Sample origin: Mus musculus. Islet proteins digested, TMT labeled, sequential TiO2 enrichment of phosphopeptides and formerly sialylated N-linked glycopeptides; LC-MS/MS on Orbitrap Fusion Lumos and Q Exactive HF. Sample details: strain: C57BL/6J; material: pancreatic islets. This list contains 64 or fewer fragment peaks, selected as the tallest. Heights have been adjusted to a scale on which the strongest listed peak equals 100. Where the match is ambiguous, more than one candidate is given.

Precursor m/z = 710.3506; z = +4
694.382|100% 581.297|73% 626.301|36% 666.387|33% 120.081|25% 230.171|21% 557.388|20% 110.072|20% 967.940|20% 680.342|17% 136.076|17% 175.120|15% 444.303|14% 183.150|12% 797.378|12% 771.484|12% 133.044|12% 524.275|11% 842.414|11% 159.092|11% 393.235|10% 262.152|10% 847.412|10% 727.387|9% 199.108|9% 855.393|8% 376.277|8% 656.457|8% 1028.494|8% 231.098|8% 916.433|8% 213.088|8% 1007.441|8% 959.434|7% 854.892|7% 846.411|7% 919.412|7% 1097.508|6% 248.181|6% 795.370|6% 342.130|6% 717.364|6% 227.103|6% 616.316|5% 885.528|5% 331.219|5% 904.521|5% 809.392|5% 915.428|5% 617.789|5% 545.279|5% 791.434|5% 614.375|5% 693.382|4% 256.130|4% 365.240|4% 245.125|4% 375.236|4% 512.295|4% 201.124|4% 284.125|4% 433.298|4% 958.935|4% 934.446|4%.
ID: [TMT6plex]-YMGLPIPEDNLDHYRN[Deamidated]STVMSR
ID confidence: 99%
PTMs: a TMT 6/10/11-plex tag on the N-terminus and deamidation on N16 | Monoisotopic mass: 2837.3679 Da | Mass error: +1.9 ppm | Matched intensity: 64% | Backbone bonds with an ion: 14 of 21 | Source protein: Dipeptidyl peptidase 4 (Dpp4, P28843) | Location: 664-685 | Species: Mus musculus | Neutral mass: 2837.373 Da
Annotation:
694.382|100%[b4] 581.297|73%[b3] 626.301|36%[y10^2+] 666.387|33%[a4] 120.081|25%[n/a] 230.171|21%[cleaved tag] 557.388|20%[n/a] 110.072|20%[imm(H)] 967.940|20%[y16^2+] 680.342|17%[y6] 136.076|17%[imm(Y)] 175.120|15%[y1] 444.303|14%[n/a] 183.150|12%[n/a] 797.378|12%[y13^2+] 771.484|12%[n/a] 133.044|12%[n/a] 524.275|11%[b2] 842.414|11%[n/a] 159.092|11%[n/a] 393.235|10%[b1] 262.152|10%[y2] 847.412|10%[n/a] 727.387|9%[n/a] 199.108|9%[PE-CO internal] 855.393|8%[y14^2+ iso1] 376.277|8%[n/a] 656.457|8%[n/a] 1028.494|8%[n/a] 231.098|8%[n/a] 916.433|8%[n/a] 213.088|8%[n/a] 1007.441|8%[n/a] 959.434|7%[y16-NH3^2+] 854.892|7%[y14^2+] 846.411|7%[n/a] 919.412|7%[y15^2+] 1097.508|6%[y9-NH3] 248.181|6%[n/a] 795.370|6%[y7] 342.130|6%[PED internal] 717.364|6%[n/a] 227.103|6%[PE internal] 616.316|5%[n/a] 885.528|5%[n/a] 331.219|5%[n/a] 904.521|5%[b6] 809.392|5%[n/a] 915.428|5%[n/a] 617.789|5%[y10-NH3^2+] 545.279|5%[n/a] 791.434|5%[b5] 614.375|5%[n/a] 693.382|4%[n/a] 256.130|4%[n/a] 365.240|4%[a1] 245.125|4%[y2-NH3] 375.236|4%[n/a] 512.295|4%[n/a] 201.124|4%[TV internal] 284.125|4%[n/a] 433.298|4%[n/a] 958.935|4%[y16-H2O^2+] 934.446|4%[y8-NH3].